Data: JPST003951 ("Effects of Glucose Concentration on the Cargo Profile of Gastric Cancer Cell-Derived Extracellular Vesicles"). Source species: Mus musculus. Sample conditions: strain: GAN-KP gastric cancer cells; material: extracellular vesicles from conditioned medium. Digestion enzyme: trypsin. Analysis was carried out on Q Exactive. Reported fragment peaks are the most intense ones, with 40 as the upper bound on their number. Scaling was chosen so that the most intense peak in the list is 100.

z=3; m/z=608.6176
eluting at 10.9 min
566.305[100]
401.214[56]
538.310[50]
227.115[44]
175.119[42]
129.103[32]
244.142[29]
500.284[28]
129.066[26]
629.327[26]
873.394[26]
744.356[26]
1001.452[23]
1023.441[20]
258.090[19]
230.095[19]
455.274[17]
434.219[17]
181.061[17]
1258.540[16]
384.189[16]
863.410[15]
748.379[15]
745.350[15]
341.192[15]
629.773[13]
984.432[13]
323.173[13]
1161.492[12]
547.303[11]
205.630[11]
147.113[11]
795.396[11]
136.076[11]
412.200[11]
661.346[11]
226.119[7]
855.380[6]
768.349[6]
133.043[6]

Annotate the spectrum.
175.119 = y1, 401.214 = y3, 500.284 = y4, 629.327 = y5, 744.356 = y6, 873.394 = y7, 1001.452 = y8, 1161.492 = y9, 1258.540 = y10, 629.773 = y10²⁺, 244.142 = b2, 341.192 = b3, 566.305 = b5, 412.200 = b7²⁺, 384.189 = y3-NH3, 855.380 = y7-H2O, 984.432 = y8-NH3, 227.115 = b2-NH3, 323.173 = b6-H2O²⁺, 538.310 = a5, 226.119 = internal PQ, 230.095 = internal PC[Carbamidomethyl]-CO, 258.090 = internal PC[Carbamidomethyl], 133.043 = imm. C(cam)

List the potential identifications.
SRPPQPC[Carbamidomethyl]QEDEVPER
Estimated confidence: 0.99
Could also be: none in contention

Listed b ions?
b2, b3, b5 and b7.